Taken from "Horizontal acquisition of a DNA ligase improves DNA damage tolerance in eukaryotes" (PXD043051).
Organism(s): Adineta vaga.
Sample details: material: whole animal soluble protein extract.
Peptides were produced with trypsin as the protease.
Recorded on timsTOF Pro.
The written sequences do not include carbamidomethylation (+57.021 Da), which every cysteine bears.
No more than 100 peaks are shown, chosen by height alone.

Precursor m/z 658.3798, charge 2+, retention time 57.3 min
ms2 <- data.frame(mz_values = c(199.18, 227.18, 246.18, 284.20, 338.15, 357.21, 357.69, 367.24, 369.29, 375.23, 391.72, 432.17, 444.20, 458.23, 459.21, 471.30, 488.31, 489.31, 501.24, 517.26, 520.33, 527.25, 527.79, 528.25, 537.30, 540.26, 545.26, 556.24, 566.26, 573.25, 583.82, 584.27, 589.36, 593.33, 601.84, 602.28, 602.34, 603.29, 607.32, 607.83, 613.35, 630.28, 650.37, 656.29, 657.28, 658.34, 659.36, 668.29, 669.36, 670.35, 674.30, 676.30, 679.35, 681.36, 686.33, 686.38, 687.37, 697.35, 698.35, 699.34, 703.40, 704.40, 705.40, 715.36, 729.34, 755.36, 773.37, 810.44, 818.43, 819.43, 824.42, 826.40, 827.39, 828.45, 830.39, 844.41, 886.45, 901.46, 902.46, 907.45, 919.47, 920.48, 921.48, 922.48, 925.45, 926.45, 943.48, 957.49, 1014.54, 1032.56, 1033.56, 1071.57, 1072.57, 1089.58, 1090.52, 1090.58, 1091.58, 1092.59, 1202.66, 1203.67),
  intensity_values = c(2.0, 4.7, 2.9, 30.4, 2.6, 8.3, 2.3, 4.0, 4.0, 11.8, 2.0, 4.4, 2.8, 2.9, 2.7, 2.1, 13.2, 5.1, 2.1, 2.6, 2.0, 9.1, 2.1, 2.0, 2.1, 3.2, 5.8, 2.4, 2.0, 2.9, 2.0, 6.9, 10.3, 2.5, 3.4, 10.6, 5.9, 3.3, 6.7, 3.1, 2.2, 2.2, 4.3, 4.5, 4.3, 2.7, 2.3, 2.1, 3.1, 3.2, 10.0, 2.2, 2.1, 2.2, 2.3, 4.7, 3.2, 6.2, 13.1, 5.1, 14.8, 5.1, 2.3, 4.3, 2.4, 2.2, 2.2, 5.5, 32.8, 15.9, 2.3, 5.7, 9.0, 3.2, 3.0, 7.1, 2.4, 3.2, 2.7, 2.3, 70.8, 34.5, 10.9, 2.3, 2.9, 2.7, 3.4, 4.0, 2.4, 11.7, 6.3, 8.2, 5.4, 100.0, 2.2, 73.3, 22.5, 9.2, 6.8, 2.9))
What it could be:
1) LIGLTDNTIEVK [very high, 99%]
PTMs: none; Theoretical neutral mass: 1314.7395 Da; Explained intensity: 70%; Backbone bonds with an ion: 10 of 11; Residues the ladder does not order: V11-K12
Labelled peaks: 246.18 y2 | 375.23 y3 | 488.31 y4 | 589.36 y5 | 703.40 y6 | 818.43 y7 | 919.47 y8 | 1032.56 y9 | 1089.58 y10 | 1202.66 y11 | 601.84 y11(2+) | 227.18 b2 | 284.20 b3 | 613.35 b6 | 828.45 b8 | 357.21 y3-H2O | 686.38 y6-NH3 | 901.46 y8-H2O | 1014.54 y9-H2O | 1071.57 y10-H2O | 810.44 b8-H2O | 199.18 a2 | 432.17 int. TDNT | 458.23 int. NTIE | 489.31 y4 isotope | 704.40 y6 isotope | 705.40 y6 2nd isotope | 819.43 y7 isotope | 902.46 y8-H2O isotope | 920.48 y8 isotope | 921.48 y8 2nd isotope | 1033.56 y9 isotope | 1072.57 y10-H2O isotope | 1090.58 y10 isotope | 1091.58 y10 2nd isotope | 1092.59 y10 3rd isotope | 1203.67 y11 isotope